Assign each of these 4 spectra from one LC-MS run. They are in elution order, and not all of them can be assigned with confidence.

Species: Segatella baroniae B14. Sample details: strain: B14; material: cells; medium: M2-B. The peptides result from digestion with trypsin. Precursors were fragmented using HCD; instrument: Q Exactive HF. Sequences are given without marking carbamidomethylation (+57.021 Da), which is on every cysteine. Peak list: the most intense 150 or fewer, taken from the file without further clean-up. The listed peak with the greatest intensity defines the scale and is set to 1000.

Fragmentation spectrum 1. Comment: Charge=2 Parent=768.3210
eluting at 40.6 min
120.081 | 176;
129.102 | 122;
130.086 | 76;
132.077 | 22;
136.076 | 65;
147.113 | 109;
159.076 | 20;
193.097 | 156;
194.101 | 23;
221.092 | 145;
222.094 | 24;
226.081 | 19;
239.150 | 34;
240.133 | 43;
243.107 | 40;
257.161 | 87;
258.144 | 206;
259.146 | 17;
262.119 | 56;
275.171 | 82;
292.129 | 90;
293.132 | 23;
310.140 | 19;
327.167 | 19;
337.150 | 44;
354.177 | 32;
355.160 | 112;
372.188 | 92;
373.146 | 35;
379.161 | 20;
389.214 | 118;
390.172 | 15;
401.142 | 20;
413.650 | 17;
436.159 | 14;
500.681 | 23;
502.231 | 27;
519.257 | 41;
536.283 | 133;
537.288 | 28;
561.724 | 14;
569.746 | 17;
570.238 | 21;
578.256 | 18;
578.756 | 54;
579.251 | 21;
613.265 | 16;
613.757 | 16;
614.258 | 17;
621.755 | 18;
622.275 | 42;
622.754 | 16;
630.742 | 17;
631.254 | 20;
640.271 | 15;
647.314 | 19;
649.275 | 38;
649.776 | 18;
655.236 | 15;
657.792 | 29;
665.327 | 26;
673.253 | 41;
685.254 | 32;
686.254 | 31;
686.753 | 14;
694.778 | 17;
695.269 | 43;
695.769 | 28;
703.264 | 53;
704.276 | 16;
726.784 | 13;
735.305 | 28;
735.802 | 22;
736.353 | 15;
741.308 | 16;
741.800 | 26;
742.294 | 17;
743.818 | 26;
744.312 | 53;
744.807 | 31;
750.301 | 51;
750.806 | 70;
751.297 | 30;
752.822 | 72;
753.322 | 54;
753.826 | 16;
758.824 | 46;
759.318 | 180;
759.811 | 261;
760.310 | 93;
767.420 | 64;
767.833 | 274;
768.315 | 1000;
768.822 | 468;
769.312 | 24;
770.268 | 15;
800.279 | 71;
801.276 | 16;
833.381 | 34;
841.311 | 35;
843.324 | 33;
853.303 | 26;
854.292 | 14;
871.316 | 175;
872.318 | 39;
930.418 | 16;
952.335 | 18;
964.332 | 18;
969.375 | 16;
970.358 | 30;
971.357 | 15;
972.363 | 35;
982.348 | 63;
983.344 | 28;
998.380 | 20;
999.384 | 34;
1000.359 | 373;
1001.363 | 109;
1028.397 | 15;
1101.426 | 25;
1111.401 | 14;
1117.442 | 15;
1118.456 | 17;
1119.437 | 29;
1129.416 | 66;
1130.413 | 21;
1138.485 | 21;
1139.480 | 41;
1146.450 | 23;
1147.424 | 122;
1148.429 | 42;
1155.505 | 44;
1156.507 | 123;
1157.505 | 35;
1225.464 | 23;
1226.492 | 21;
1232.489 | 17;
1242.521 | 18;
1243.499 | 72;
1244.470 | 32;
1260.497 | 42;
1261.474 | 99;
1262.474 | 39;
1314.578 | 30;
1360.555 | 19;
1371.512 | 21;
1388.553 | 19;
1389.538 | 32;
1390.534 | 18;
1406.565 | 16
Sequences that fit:
#1 GYASPEGNAEFNQK and an aluminium ion in place of three protons (+23.958 Da), position not fixed by the fragments	90%
Fragment annotation:
120.081 → imm(F)
129.102 → y1-H2O
130.086 → y1-NH3
136.076 → imm(Y)
147.113 → y1
159.076 → internal-AS
193.097 → a2
194.101 → a2 13C
221.092 → b2
222.094 → b2 13C
243.107 → internal-NQ
257.161 → y2-H2O
258.144 → y2-NH3
259.146 → y2-NH3 13C
262.119 → internal-FN
275.171 → y2
292.129 → b3
293.132 → b3 13C
372.188 → y3-NH3
379.161 → b4
389.214 → y3
519.257 → y4-NH3
536.283 → y4
537.288 → y4 13C
570.238 → y10-H2O++
613.757 → y11-H2O++
614.258 → y11-H2O++ 13C
647.314 → y5-H2O
649.275 → y12-H2O++
649.776 → y12-H2O++ 13C
665.327 → y5
759.318 → precursor-H2O++
759.811 → precursor-NH3++
760.310 → precursor-NH3++ 13C
768.315 → precursor++
768.822 → precursor++ 13C
800.279 → b8
801.276 → b8 13C
833.381 → y7-NH3
843.324 → a9
853.303 → b9-H2O
854.292 → b9-NH3
871.316 → b9
872.318 → b9 13C
972.363 → a10
982.348 → b10-H2O
983.344 → b10-H2O 13C
1000.359 → b10
1001.363 → b10 13C
1119.437 → a11
1129.416 → b11-H2O
1130.413 → b11-H2O 13C
1139.480 → y10-H2O
1147.424 → b11
1148.429 → b11 13C
1226.492 → y11-H2O
1261.474 → b12
1262.474 → b12 13C
1371.512 → b13-H2O
1389.538 → b13
1390.534 → b13 13C

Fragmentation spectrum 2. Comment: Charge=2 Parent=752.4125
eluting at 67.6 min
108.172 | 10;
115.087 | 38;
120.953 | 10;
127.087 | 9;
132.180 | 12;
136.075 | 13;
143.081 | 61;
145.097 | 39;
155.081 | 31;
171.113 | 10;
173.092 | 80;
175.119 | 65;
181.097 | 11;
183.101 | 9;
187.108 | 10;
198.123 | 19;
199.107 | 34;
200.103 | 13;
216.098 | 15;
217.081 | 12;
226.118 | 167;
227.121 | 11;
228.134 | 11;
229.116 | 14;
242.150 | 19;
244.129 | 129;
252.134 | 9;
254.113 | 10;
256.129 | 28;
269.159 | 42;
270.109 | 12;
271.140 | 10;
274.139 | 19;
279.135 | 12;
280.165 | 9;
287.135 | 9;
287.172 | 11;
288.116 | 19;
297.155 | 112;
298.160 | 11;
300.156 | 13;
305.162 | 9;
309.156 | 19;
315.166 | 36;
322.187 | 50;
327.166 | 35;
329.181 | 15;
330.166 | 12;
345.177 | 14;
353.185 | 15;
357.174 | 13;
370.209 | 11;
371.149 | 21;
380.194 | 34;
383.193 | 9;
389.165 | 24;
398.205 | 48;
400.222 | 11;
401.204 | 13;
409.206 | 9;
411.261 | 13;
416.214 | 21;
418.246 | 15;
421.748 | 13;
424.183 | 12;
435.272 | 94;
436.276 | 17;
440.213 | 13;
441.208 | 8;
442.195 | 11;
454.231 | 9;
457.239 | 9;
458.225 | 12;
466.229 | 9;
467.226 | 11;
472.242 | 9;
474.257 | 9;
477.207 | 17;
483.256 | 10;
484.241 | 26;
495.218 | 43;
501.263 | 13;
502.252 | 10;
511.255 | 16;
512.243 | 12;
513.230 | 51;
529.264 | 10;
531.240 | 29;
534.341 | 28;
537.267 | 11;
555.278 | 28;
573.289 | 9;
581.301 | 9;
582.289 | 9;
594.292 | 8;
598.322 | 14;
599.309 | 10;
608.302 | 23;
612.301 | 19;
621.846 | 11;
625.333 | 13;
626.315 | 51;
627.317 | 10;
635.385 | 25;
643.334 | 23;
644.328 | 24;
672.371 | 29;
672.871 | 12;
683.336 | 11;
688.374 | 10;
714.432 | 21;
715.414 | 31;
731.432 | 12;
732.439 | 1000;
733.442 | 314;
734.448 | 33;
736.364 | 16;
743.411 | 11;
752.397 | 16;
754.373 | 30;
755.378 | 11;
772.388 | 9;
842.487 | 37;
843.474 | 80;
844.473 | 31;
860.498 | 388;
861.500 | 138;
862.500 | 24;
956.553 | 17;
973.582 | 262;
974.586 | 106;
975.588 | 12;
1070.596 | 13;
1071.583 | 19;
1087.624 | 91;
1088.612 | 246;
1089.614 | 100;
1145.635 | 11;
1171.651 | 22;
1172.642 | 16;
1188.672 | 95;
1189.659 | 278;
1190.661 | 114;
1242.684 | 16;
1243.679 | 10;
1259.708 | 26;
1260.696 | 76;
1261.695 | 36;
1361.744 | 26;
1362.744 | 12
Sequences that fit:
#1 AATATN(+0.98)LQPTVLFR	99%
Mass error: +0.8 ppm; Bonds covered: 12 of 13; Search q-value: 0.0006
Fragment annotation:
115.087 → a2
143.081 → b2
145.097 → internal-AT-CO
155.081 → internal-AT-H2O
171.113 → internal-PT-CO
173.092 → internal-AT
175.119 → y1
181.097 → internal-PT-H2O
199.107 → internal-PT
217.081 → internal-TN(+0.98)
226.118 → b3-H2O
227.121 → b3-H2O 13C
229.116 → internal-N(+0.98)L
242.150 → internal-LQ
244.129 → b3
256.129 → internal-TAT-H2O
270.109 → internal-ATN(+0.98)-H2O
274.139 → internal-TAT
287.172 → a4
288.116 → internal-ATN(+0.98)
297.155 → b4-H2O
298.160 → b4-H2O 13C
305.162 → y2-NH3
309.156 → internal-QPT-H2O
315.166 → b4
322.187 → y2
327.166 → internal-QPT
330.166 → internal-TN(+0.98)L
345.177 → internal-ATAT
357.174 → internal-N(+0.98)LQ
389.165 → internal-TATN(+0.98)
398.205 → b5-H2O
401.204 → internal-ATN(+0.98)L
411.261 → internal-PTVL
416.214 → b5
418.246 → y3-NH3
421.748 → y7-H2O++
435.272 → y3
436.276 → y3 13C
454.231 → internal-N(+0.98)LQP
458.225 → internal-TN(+0.98)LQ
513.230 → b6-H2O
531.240 → b6
534.341 → y4
621.846 → y11-H2O++
626.315 → b7-H2O
627.317 → b7-H2O 13C
635.385 → y5
644.328 → b7
672.371 → y12-H2O++
672.871 → y12-H2O++ 13C
714.432 → y6-H2O
715.414 → y6-NH3
732.439 → y6
733.442 → y6 13C
734.448 → y6 13C2
743.411 → precursor-H2O++
754.373 → b8-H2O
755.378 → b8-H2O 13C
772.388 → b8
842.487 → y7-H2O
843.474 → y7-NH3
844.473 → y7-NH3 13C
860.498 → y7
861.500 → y7 13C
862.500 → y7 13C2
956.553 → y8-NH3
973.582 → y8
974.586 → y8 13C
975.588 → y8 13C2
1070.596 → y9-H2O
1071.583 → y9-NH3
1088.612 → y9
1089.614 → y9 13C
1171.651 → y10-H2O
1189.659 → y10
1190.661 → y10 13C
1242.684 → y11-H2O
1243.679 → y11-H2O 13C
1260.696 → y11
1261.695 → y11 13C
1361.744 → y12
1362.744 → y12 13C

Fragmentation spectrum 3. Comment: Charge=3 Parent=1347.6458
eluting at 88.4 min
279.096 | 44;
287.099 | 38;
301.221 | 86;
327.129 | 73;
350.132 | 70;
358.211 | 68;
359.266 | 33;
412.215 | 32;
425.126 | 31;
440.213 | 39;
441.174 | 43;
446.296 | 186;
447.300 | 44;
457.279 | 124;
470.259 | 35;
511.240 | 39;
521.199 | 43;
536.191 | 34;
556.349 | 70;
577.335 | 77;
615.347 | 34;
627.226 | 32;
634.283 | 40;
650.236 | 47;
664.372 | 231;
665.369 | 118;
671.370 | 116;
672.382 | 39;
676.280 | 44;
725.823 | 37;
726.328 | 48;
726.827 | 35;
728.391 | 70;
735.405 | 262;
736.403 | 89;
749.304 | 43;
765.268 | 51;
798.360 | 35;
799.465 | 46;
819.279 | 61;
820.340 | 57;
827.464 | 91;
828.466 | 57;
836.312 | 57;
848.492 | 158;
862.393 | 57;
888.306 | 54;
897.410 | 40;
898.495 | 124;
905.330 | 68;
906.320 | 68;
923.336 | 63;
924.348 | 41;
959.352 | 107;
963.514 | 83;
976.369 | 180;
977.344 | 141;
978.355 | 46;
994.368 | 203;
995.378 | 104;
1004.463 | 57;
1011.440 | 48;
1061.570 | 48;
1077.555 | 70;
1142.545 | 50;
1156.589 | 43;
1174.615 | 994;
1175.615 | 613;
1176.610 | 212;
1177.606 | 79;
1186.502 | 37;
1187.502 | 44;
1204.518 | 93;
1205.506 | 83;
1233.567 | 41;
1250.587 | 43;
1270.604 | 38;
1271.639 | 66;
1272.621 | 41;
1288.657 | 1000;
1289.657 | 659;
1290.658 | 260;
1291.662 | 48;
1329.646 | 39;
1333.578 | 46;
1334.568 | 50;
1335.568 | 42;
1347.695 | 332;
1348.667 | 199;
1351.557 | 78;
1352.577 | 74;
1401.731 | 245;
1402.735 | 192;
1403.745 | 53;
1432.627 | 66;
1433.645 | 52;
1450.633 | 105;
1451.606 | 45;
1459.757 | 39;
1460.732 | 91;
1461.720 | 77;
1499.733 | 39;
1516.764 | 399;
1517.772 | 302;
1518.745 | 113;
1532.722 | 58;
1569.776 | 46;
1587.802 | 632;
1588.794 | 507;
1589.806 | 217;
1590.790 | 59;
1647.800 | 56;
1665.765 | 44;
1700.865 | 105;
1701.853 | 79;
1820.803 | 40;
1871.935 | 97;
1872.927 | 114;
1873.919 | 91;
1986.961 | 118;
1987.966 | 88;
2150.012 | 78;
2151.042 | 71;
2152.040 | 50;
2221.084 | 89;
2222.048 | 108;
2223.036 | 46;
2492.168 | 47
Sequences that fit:
#1 YDAEGNDASAPLFVVDGVAYN(+0.98)GNIADINPNDIASMSVLK	85%
Mass error: +3.9 ppm; Bonds covered: 30 of 38
Fragment annotation:
279.096 → b2
287.099 → internal-GND
327.129 → internal-PND
350.132 → b3
358.211 → internal-PLF
359.266 → y3
440.213 → internal-DINP
441.174 → internal-NPND
446.296 → y4
447.300 → y4 13C
457.279 → internal-PLFV
536.191 → b5
556.349 → internal-PLFVV
577.335 → y5
650.236 → b6
664.372 → y6
671.370 → internal-PLFVVD
735.405 → y7
736.403 → y7 13C
765.268 → b7
819.279 → b8-NH3
836.312 → b8
848.492 → y8
905.330 → b9-H2O
906.320 → b9-NH3
923.336 → b9
963.514 → y9
976.369 → b10-H2O
977.344 → b10-NH3
978.355 → b10-NH3 13C
994.368 → b10
995.378 → b10 13C
1077.555 → y10
1156.589 → y11-H2O
1174.615 → y11
1175.615 → y11 13C
1176.610 → y11 13C2
1177.606 → y11 13C3
1186.502 → b12-H2O
1187.502 → b12-NH3
1204.518 → b12
1271.639 → y12-NH3
1288.657 → y12
1289.657 → y12 13C
1290.658 → y12 13C2
1291.662 → y12 13C3
1333.578 → b13-H2O
1334.568 → b13-NH3
1335.568 → b13-NH3 13C
1351.557 → b13
1401.731 → y13
1402.735 → y13 13C
1403.745 → y13 13C2
1432.627 → b14-H2O
1450.633 → b14
1499.733 → y14-NH3
1516.764 → y14
1517.772 → y14 13C
1569.776 → y15-H2O
1587.802 → y15
1588.794 → y15 13C
1589.806 → y15 13C2
1700.865 → y16
1820.803 → b18
1871.935 → y18
1872.927 → y18 13C
1873.919 → y18 13C2
1986.961 → y19
1987.966 → y19 13C
2150.012 → y20
2221.084 → y21
2492.168 → y24

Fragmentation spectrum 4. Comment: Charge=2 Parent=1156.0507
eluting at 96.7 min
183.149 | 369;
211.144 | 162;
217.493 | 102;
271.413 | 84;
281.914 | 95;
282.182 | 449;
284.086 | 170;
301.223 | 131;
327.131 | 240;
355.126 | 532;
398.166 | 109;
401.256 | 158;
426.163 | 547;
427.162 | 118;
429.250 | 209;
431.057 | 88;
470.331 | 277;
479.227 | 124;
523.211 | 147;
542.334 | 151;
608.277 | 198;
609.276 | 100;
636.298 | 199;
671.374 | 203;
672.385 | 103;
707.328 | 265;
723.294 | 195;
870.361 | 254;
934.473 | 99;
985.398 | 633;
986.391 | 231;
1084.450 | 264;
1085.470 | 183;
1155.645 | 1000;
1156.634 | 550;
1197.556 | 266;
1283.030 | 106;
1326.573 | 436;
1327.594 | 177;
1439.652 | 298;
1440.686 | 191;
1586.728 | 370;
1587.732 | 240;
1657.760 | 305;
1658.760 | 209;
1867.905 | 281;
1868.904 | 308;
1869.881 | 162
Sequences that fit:
#1 QGDAAPIAFIELVDFDENMSK picked at isotope +1	70%
#2 Q(+0.98)GDAAPIAFIELVDFDENMSK	30%
Fragment annotation under the best match:
183.149 → internal-PI-CO
211.144 → internal-PI
282.182 → internal-API
284.086 → b3-NH3
355.126 → b4-NH3
426.163 → b5-NH3
427.162 → b5-NH3 13C
429.250 → internal-PIAF
479.227 → y4
523.211 → b6-NH3
542.334 → internal-PIAFI
608.277 → y5
609.276 → y5 13C
636.298 → b7-NH3
671.374 → internal-PIAFIE
707.328 → b8-NH3
723.294 → y6
870.361 → y7
934.473 → y16++
985.398 → y8
1084.450 → y9
1197.556 → y10
1326.573 → y11
1439.652 → y12
1586.728 → y13
1587.732 → y13 13C
1657.760 → y14
1658.760 → y14 13C
1867.905 → y16
1868.904 → y16 13C